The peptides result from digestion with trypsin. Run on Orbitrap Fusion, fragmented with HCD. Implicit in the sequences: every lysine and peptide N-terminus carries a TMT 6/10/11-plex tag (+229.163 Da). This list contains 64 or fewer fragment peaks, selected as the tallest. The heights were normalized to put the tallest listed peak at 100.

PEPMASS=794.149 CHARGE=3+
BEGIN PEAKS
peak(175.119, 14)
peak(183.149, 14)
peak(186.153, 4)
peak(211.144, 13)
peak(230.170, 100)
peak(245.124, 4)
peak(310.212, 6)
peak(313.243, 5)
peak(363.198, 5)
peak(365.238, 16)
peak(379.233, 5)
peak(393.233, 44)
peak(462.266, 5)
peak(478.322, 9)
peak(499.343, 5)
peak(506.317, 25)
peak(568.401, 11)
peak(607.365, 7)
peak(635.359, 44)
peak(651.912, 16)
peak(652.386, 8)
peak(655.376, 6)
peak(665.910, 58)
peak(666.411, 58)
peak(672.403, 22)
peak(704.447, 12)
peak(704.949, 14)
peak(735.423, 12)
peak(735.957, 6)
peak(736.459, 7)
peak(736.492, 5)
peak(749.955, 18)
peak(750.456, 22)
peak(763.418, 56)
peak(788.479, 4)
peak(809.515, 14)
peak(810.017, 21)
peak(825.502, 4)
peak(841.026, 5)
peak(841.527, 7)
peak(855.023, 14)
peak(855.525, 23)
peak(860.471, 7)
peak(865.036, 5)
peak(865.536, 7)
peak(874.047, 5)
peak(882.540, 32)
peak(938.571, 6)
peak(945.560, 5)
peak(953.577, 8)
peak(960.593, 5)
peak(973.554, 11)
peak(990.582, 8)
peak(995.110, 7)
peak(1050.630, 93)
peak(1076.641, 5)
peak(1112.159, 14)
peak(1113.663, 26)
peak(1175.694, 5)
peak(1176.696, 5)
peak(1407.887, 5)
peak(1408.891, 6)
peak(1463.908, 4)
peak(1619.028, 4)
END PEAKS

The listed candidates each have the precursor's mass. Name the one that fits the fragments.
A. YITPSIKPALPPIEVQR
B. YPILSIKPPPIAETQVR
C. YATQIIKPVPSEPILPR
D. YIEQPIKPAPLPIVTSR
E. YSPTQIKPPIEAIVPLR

The answer is D. Matched b and y ions: 4 for A, 2 for B, 2 for C, 19 for D and 2 for E.

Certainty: 99%
Peak assignments: 175.119 y1 | 183.149 int PI-CO | 211.144 int PI | 230.170 cleaved tag | 245.124 y2-NH3 | 310.212 int PIV | 363.198 y3 | 365.238 a1 | 379.233 int PAPL | 393.233 b1 | 462.266 y4 | 478.322 a2 | 506.317 b2 | 568.401 int PIK | 607.365 a3 | 635.359 b3 | 655.376 y6-NH3 | 665.910 b7++ | 666.411 b7++ M+1 | 672.403 y6 | 704.447 y11++ | 704.949 y11++ M+1 | 735.423 a4 | 736.492 int PIKPA | 749.955 b9++ | 750.456 b9++ M+1 | 763.418 b4 | 788.479 prec-NH3+++ | 809.515 y13++ | 810.017 y13++ M+1 | 855.023 b11++ | 855.525 b11++ M+1 | 860.471 b5 | 865.036 y14-NH3++ | 865.536 y14-NH3++ M+1 | 882.540 y8 | 945.560 a6 | 953.577 y9 | 973.554 b6 | 1050.630 y10 | 1407.887 y11 | 1408.891 y11 M+1